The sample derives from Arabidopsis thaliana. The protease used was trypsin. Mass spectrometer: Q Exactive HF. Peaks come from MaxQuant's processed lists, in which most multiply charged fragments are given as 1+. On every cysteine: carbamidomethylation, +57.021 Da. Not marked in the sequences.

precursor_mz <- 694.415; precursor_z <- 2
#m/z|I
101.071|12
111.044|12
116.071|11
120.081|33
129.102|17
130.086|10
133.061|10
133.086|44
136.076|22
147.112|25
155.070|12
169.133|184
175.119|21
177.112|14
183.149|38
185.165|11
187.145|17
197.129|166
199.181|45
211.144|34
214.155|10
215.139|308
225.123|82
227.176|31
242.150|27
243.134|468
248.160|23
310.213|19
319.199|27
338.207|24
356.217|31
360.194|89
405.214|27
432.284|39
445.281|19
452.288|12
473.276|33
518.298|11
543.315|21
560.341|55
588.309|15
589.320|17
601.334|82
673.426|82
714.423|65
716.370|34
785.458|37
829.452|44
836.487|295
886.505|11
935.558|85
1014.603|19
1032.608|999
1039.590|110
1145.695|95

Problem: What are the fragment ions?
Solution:
immonium Q: 101.071
y1-H2O: 129.102
y1-NH3: 130.086
immonium Y: 136.076
y1: 147.112
PV-CO internal: 169.133
LP-CO internal: 183.149
PV internal: 197.129
LL-CO internal: 199.181
LP internal: 211.144
IQ-CO internal: 214.155
a2: 215.139
b2-H2O: 225.123
LL internal: 227.176
IQ internal: 242.150
b2: 243.134
y2: 248.160
LPV internal: 310.213
y3: 319.199
b3-H2O: 338.207
b3: 356.217
PVY internal: 360.194
YIQ internal: 405.214
y4: 432.284
LPVY internal: 473.276
YIQI internal: 518.298
y5-NH3: 543.315
y5: 560.341
PVYIQ internal: 601.334
y6: 673.426
PVYIQI internal: 714.423
y7: 836.487
y8: 935.558
y9-H2O: 1014.603
y9: 1032.608
y10: 1145.695

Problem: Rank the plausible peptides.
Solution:
1) Q(deam)LLPVYIQIATK (0.98)

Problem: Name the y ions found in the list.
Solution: y1, y2, y3, y4, y5, y6, y7, y8, y9 and y10.